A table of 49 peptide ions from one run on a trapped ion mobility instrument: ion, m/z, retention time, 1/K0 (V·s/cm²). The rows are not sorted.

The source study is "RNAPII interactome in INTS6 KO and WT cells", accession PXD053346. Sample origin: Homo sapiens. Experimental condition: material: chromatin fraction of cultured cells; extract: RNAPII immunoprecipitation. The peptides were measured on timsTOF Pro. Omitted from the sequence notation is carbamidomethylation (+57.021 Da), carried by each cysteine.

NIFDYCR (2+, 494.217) RT 22.1 min; 1/K0 = 0.807
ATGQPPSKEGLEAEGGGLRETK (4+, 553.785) RT 12.9 min; 1/K0 = 0.814
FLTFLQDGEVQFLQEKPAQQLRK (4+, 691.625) RT 34.8 min; 1/K0 = 0.890
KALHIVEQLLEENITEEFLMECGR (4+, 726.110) RT 42.4 min; 1/K0 = 0.911
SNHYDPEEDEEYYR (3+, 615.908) RT 15.0 min; 1/K0 = 0.822
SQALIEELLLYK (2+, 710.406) RT 41.9 min; 1/K0 = 0.983
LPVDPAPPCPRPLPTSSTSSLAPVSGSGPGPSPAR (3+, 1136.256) RT 27.0 min; 1/K0 = 1.061
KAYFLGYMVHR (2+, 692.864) RT 22.5 min; 1/K0 = 0.961
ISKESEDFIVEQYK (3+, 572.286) RT 21.1 min; 1/K0 = 0.794
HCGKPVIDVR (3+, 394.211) RT 9.1 min; 1/K0 = 0.768
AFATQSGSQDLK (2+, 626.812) RT 12.5 min; 1/K0 = 0.888
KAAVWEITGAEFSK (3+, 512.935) RT 26.6 min; 1/K0 = 0.795
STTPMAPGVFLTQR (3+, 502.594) RT 29.5 min; 1/K0 = 0.828
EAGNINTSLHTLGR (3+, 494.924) RT 17.2 min; 1/K0 = 0.792
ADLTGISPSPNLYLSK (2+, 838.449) RT 30.0 min; 1/K0 = 1.068
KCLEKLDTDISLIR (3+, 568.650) RT 23.4 min; 1/K0 = 0.847
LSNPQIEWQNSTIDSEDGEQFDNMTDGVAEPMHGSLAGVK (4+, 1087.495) RT 33.4 min; 1/K0 = 1.185
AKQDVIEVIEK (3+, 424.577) RT 18.5 min; 1/K0 = 0.752
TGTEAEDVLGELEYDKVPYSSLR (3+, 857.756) RT 35.0 min; 1/K0 = 0.954
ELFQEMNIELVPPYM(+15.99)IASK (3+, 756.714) RT 42.0 min; 1/K0 = 0.907
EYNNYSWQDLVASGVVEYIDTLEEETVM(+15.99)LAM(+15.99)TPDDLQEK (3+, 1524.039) RT 43.0 min; 1/K0 = 1.250
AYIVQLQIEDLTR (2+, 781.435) RT 36.5 min; 1/K0 = 1.029
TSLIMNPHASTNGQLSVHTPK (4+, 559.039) RT 18.7 min; 1/K0 = 0.869
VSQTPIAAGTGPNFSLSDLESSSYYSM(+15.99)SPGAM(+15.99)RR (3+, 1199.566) RT 32.1 min; 1/K0 = 1.095
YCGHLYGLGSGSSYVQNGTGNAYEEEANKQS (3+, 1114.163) RT 22.5 min; 1/K0 = 1.044
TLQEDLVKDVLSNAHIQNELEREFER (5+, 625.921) RT 41.7 min; 1/K0 = 0.874
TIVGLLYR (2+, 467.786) RT 29.3 min; 1/K0 = 0.823
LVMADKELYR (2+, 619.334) RT 17.6 min; 1/K0 = 0.920
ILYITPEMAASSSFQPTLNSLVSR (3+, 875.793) RT 42.3 min; 1/K0 = 0.982
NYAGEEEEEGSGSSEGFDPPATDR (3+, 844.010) RT 18.3 min; 1/K0 = 0.991
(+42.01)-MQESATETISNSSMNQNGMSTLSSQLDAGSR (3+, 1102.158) RT 34.0 min; 1/K0 = 1.108
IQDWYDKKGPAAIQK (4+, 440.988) RT 15.8 min; 1/K0 = 0.760
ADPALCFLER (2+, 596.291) RT 30.9 min; 1/K0 = 0.871
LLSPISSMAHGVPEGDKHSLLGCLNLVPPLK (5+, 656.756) RT 36.9 min; 1/K0 = 0.886
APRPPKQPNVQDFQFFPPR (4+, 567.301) RT 26.9 min; 1/K0 = 0.807
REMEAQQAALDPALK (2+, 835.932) RT 17.5 min; 1/K0 = 1.014
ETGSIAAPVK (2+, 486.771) RT 12.7 min; 1/K0 = 0.780
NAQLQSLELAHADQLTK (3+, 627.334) RT 24.1 min; 1/K0 = 0.893
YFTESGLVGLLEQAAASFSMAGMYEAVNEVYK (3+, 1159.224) RT 43.1 min; 1/K0 = 1.281
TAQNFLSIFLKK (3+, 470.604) RT 37.3 min; 1/K0 = 0.761
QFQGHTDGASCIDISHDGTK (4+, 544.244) RT 13.6 min; 1/K0 = 0.847
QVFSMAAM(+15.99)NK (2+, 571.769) RT 16.8 min; 1/K0 = 0.865
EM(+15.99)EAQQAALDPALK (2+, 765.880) RT 18.7 min; 1/K0 = 0.989
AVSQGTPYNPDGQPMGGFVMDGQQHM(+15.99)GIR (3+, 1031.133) RT 26.5 min; 1/K0 = 1.017
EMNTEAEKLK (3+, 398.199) RT 9.5 min; 1/K0 = 0.720
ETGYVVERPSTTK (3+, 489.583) RT 11.4 min; 1/K0 = 0.788
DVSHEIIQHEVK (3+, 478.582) RT 15.5 min; 1/K0 = 0.738
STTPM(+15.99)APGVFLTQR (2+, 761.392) RT 25.3 min; 1/K0 = 0.993
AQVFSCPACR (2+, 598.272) RT 14.6 min; 1/K0 = 0.870